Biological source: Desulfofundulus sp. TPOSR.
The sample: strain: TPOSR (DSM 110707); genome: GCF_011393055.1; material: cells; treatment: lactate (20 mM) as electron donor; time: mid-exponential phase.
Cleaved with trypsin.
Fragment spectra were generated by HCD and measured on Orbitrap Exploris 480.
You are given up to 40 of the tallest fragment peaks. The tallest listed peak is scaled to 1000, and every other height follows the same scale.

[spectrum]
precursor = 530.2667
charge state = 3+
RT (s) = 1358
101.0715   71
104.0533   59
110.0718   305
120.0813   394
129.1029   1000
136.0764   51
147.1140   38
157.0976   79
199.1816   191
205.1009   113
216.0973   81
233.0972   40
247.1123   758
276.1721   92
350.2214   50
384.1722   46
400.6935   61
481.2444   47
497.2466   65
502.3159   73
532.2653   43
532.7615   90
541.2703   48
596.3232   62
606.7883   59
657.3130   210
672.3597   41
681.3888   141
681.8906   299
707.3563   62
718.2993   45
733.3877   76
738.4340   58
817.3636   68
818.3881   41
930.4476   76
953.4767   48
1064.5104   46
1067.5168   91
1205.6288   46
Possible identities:
#1 FKTMQGYHVLHPM (firm)
PTMs: none
Formula: C73H109N19O17S2
Theoretical neutral mass: 1587.7690 Da
Precursor error: +5.8 ppm
Share of listed intensity explained: 51%
Bonds covered: 9 of 12
Protein match: Leucine--tRNA ligase (leuS, A0A1M6FH36)
Peptide ends: one end was not made by the enzyme
Order taken from the database: G6-Y7, V9-L10, P12-M13
Ion assignments: imm. Q (101.0715) | imm. M (104.0533) | imm. H (110.0718) | imm. F (120.0813) | imm. Y (136.0764) | internal TM-CO (205.1009) | internal TM (233.0972) | y2 (247.1123) | b2 (276.1721) | internal HVL (350.2214) | y3 (384.1722) | y12+++ (481.2444) | y9-NH3++ (532.7615) | y9++ (541.2703) | y5 (596.3232) | y10++ (606.7883) | y11++ (657.3130) | y6 (733.3877) | y8 (953.4767) | y9-NH3 (1064.5104) | b10 (1205.6288)